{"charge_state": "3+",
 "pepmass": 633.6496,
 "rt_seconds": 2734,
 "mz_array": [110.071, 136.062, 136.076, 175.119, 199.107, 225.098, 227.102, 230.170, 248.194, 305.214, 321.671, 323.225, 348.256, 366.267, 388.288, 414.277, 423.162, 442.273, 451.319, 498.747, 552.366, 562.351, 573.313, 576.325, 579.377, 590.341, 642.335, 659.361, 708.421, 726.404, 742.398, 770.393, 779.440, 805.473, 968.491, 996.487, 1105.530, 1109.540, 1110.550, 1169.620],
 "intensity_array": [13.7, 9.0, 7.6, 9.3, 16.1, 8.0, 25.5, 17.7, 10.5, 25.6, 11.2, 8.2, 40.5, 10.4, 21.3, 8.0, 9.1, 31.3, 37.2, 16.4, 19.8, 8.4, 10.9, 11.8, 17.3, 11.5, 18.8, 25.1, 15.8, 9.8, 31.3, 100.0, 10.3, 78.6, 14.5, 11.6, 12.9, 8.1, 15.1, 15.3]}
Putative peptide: [+304.2071]-HMS[+79.9663]QPEPEQK[+304.2071] [99%]
Calculated mass: 1897.9254 Da; Mass error: +0.8 ppm; Matched intensity: 57%; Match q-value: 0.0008; Protein: Apoptotic chromatin condensation inducer in the nucleus (Acin1, E9PST5); Location: 709-718; Precursor neutral mass: 1897.927 Da; Residues the ladder does not order: S3-E6
Identified fragments:
110.071,immonium H
199.107,int(PE-CO)
227.102,int(PE)
305.214,whole tag
321.671,b3-H3PO4(2+)
414.277,a1
442.273,b1
451.319,y1
498.747,b6-H3PO4(2+)
562.351,y2-NH3
573.313,b2
579.377,y2
642.335,b3-H3PO4
708.421,y3
770.393,b4-H3PO4
805.473,y4
996.487,b6-H3PO4

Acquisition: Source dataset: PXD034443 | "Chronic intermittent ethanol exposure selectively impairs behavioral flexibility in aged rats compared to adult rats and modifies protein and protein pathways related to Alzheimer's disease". Species: Rattus norvegicus. Experimental condition: material: hippocampus; time: aged (70 weeks old at start); extract: phosphopeptide enrichment; tmt mix: ethanol gavage and water gavage rats; fraction: 5. The protein sample was treated with trypsin for digestion. Measured on Q Exactive HF.